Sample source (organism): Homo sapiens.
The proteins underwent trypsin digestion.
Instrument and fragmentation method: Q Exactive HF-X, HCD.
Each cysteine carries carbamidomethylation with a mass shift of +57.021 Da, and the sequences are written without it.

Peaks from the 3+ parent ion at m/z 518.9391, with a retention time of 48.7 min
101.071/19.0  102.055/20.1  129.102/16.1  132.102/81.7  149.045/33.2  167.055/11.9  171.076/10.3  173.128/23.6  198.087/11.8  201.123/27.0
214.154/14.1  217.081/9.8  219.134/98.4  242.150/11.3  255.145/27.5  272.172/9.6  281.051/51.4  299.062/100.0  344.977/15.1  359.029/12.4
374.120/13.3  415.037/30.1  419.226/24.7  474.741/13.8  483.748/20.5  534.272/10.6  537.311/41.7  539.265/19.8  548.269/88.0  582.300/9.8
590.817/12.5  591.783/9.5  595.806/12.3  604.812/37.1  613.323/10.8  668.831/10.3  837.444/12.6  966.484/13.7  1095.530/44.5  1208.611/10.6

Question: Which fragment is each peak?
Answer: y1 132.102; y2 219.134; b7 837.444; b7 2+ 419.226; b8 966.484; b8 2+ 483.748; b9 1095.530; b9 2+ 548.269; b10 1208.611; b10 2+ 604.812; y2-H2O 201.123; b8-H2O 2+ 474.741; b9-H2O 2+ 539.265; b10-H2O 2+ 595.806; internal-LQ-CO 214.154; internal-TD 217.081; internal-LQ 242.150; internal-DEE 374.120; immonium Q 101.071; immonium E 102.055

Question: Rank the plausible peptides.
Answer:
1. LKHELTDEELQSL [99%]

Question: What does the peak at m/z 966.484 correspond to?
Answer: At m/z 966.484 the ion is b8, which denotes the first 8 residues (LKHELTDE), charge 1+.

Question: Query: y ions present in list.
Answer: y1 and y2.

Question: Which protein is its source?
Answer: Afamin (AFM, P43652), residues 557 to 569.

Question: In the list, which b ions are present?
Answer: b7, b8, b9 and b10.